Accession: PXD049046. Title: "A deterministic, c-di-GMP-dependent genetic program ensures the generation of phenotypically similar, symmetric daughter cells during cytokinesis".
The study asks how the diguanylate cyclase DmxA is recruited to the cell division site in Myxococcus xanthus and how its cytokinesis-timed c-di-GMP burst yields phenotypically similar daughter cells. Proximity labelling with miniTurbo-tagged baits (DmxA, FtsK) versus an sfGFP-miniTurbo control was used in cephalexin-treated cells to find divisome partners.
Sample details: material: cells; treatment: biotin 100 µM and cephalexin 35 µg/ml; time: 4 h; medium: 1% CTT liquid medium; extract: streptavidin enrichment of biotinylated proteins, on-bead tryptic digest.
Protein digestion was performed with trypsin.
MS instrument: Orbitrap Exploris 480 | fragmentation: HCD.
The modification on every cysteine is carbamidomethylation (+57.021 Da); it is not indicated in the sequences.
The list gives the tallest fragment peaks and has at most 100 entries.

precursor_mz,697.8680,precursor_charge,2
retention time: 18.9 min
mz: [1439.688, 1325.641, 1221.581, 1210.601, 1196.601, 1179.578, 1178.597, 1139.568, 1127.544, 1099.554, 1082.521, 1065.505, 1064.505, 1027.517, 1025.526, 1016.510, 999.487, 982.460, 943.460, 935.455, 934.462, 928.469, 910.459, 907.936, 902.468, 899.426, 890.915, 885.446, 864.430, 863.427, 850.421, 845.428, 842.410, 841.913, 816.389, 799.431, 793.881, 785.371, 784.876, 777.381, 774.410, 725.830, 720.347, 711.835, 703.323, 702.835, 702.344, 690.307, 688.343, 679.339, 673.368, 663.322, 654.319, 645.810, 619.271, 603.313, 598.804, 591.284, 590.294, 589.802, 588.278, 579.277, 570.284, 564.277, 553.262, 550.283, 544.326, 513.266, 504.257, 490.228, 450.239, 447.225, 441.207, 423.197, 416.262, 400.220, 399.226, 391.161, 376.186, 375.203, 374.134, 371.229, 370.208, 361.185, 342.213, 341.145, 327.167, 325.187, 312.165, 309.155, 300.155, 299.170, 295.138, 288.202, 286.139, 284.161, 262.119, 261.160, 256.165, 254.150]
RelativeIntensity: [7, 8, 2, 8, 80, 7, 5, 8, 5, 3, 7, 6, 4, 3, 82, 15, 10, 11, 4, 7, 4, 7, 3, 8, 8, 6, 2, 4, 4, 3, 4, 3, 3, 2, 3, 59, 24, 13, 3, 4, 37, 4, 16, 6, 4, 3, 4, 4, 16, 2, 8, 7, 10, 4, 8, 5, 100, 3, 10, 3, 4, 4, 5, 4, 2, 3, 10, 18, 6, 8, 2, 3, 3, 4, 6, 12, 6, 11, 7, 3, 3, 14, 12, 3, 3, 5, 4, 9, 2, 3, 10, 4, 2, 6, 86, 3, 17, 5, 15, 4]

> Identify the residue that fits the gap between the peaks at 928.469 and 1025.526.
The gap amounts to 97.057; the matching residue is proline (P) at residue mass 97.053.

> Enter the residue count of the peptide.
Its length is 13 residues.

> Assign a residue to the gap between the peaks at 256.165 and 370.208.
The gap amounts to 114.043; the matching residue is asparagine (N) at residue mass 114.043.

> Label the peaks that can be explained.
- 361.185: y3 +DAR
- 490.228: y4 +E
- 603.313: y5 +I
- 799.431: y7 +PV
- 400.220: y7++
- 928.469: y8 +E
- 1025.526: y9 +P
- 513.266: y9++
- 1139.568: y10 +N
- 570.284: y10++
- 1210.601: y11 +A
- 256.165: b3 +ALA
- 370.208: b4 +N
- 910.459: y8-H2O
- 504.257: y9-H2O++
- 450.239: b5-NH3
- 579.277: b6-NH3
- 774.410: b8-H2O
- 342.213: a4
- 299.170: int. LAN
- 341.145: int. NPE

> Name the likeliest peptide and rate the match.
ALANPEPVIEDAR 99%

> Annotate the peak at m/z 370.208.
m/z: 370.208 | Ion: b4 | Description: the first 4 residues (ALAN), charge 1+

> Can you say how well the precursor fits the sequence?
m/z (calc) = 697.8673; error = +0.9 ppm.

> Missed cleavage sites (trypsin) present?
Zero missed sites.